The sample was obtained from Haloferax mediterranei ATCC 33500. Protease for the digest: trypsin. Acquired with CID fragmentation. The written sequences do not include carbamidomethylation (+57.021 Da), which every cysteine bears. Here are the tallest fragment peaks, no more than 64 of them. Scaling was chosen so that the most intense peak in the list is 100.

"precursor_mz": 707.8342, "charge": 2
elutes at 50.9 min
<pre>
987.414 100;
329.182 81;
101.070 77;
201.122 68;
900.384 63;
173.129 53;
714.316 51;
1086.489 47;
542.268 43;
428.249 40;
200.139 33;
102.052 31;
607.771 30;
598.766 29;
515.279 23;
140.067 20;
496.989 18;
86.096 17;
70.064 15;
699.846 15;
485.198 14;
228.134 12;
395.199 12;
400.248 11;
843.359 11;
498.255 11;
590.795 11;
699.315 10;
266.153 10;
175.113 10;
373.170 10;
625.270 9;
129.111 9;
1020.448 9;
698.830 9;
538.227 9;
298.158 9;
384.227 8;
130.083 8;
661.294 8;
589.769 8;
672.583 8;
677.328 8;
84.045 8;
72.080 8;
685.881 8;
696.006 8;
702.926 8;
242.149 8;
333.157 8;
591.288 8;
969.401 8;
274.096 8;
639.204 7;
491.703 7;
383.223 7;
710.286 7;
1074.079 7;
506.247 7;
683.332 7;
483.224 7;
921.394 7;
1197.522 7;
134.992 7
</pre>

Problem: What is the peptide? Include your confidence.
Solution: SLQVSGEGDFGYR - 99%

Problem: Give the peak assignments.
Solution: 72.080 = imm(V); 84.045 = imm(E-H2O); 86.096 = imm(L/I); 101.070 = imm(Q); 129.111 = imm(R); 173.129 = a2; 200.139 = internal QV-CO; 201.122 = b2; 228.134 = internal QV; 242.149 = internal LQ; 329.182 = b3; 373.170 = internal VSGE; 395.199 = y3; 428.249 = b4; 485.198 = y9-H2O(2+); 498.255 = b5-NH3; 515.279 = b5; 542.268 = y4; 598.766 = y11-H2O(2+); 607.771 = y11(2+); 683.332 = b7-H2O; 698.830 = parent-H2O(2+); 699.315 = parent-NH3(2+); 714.316 = y6; 843.359 = y7; 900.384 = y8; 969.401 = y9-H2O; 987.414 = y9; 1020.448 = b10; 1086.489 = y10; 1197.522 = y11-NH3